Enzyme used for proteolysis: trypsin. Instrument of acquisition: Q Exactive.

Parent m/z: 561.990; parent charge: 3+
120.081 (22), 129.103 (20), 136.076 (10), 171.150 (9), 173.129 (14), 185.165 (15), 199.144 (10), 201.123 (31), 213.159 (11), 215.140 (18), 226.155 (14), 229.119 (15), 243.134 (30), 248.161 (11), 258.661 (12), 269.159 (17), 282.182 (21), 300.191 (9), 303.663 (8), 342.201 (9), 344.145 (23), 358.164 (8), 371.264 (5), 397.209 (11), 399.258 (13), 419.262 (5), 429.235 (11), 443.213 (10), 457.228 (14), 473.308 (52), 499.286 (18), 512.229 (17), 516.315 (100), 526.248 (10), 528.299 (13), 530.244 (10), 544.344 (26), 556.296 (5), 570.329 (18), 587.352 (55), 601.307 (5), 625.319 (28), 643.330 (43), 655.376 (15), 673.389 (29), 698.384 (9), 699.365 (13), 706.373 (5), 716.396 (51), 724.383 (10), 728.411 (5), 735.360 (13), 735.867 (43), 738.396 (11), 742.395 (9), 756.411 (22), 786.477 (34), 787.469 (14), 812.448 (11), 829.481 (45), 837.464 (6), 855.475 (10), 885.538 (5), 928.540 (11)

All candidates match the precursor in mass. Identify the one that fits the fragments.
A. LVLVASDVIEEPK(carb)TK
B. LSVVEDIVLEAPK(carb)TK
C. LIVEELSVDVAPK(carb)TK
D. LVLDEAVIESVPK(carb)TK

B
Series b and y, matched ions: 5 for A, 15 for B, 5 for C and 5 for D.

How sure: high, 90%
Interpreted peaks: 129.103: y1-H2O, 171.150: int. VV-CO, 173.129: a2, 185.165: int. IV-CO, 199.144: int. VV, 201.123: b2, 213.159: int. IV, 215.140: int. LE-CO, 229.119: int. VE, 243.134: int. LE, 248.161: y2, 258.661: y4²⁺, 269.159: int. PK(carb), 282.182: b3-H2O, 300.191: b3, 342.201: int. VLE, 344.145: int. VED, 358.164: int. EDI, 371.264: a4, 399.258: b4, 419.262: y3, 443.213: int. VVED, 457.228: int. VEDI, 499.286: y4-NH3, 516.315: y4, 528.299: b5, 570.329: y5-NH3, 587.352: y5, 625.319: b6-H2O, 643.330: b6, 698.384: y6-H2O, 699.365: y6-NH3, 716.396: y6, 738.396: b7-H2O, 756.411: b7, 812.448: y7-NH3, 829.481: y7, 837.464: b8-H2O, 855.475: b8, 928.540: y8